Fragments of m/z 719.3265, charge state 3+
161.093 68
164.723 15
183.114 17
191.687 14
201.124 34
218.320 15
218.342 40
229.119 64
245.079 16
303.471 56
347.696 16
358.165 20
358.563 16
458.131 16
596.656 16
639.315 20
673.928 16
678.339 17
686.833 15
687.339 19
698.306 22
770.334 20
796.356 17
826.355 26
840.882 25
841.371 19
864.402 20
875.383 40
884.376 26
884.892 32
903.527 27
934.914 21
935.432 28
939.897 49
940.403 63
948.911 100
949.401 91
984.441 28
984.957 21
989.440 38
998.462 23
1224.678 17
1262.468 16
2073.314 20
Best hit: LDEASTKDEVQNGAEASEVAA plus a sodium ion in place of a proton (+21.982 Da), site not determined (probable)
From protein: Anon1A4 (Df31, O16043) | Protein's organism: Drosophila melanogaster | Precursor neutral mass: 2154.958 Da
Annotated peaks: 161.09 -> y2, 201.12 -> a2, 229.12 -> b2, 245.08 -> internal DE, 358.17 -> b3, 698.31 -> y7, 770.33 -> y15^2+, 796.36 -> b15-H2O^2+, 826.36 -> y9, 840.88 -> b16^2+, 864.40 -> y17^2+, 875.38 -> b17-H2O^2+, 884.38 -> b17^2+, 939.90 -> b18-H2O^2+, 940.40 -> y10, 948.91 -> b18^2+, 989.44 -> b9

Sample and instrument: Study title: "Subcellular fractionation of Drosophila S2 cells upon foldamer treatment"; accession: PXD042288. Species of origin: Drosophila melanogaster. Recorded for this sample: material: cultured cells; medium: Schneider's Drosophila medium; time: 48 h. Digestion of the proteins employed trypsin. Instrument used: Q Exactive HF. Fragmentation used: HCD.